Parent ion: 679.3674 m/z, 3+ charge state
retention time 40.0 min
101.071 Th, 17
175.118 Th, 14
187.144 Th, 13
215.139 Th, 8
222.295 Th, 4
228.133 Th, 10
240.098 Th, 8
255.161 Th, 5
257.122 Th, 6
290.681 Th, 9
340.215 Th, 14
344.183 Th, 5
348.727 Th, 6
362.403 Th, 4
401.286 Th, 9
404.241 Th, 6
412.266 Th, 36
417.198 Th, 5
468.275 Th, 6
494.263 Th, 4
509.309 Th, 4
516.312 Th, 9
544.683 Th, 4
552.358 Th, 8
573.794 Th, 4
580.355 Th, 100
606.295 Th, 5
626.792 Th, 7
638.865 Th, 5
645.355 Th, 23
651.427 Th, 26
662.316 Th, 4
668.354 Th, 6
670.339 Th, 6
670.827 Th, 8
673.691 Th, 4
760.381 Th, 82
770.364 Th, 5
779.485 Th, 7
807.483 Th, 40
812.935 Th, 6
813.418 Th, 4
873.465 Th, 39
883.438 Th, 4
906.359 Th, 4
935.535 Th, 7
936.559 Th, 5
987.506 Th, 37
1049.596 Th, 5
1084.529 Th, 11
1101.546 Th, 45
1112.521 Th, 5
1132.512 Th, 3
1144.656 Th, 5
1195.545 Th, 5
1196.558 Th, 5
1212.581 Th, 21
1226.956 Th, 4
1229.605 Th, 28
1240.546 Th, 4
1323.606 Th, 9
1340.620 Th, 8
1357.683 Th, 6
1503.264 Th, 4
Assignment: ARALPAVQQNNLDEDLIR
Conf.: almost certain, 99%
Other possibilities: nothing close
Modified residues: none
Calculated monoisotopic mass: 2035.0811 Da
Error: -0.3 ppm
Species: Homo sapiens
Measured neutral mass: 2035.080 Da
Assignments: 175.118 y1, 401.286 y3, 516.312 y4, 645.355 y5, 760.381 y6, 873.465 y7, 987.506 y8, 494.263 y8++, 1101.546 y9, 1229.605 y10, 1357.683 y11, 412.266 b4, 255.161 b5++, 580.355 b6, 290.681 b6++, 340.215 b7++, 807.483 b8, 404.241 b8++, 935.535 b9, 468.275 b9++, 1049.596 b10, 638.865 b12++, 1084.529 y9-NH3, 1212.581 y10-NH3, 606.295 y10-H2O++, 670.339 y11-H2O++, 670.827 y11-NH3++, 573.794 b11-NH3++, 552.358 a6, 779.485 a8, 673.691 parent-NH3+++, 228.133 int. VQ, 257.122 int. QQ, 101.071 Q immonium

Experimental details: Source organism: Homo sapiens. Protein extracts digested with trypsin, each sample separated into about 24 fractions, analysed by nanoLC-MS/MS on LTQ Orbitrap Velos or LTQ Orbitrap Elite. Ions fragmented via HCD.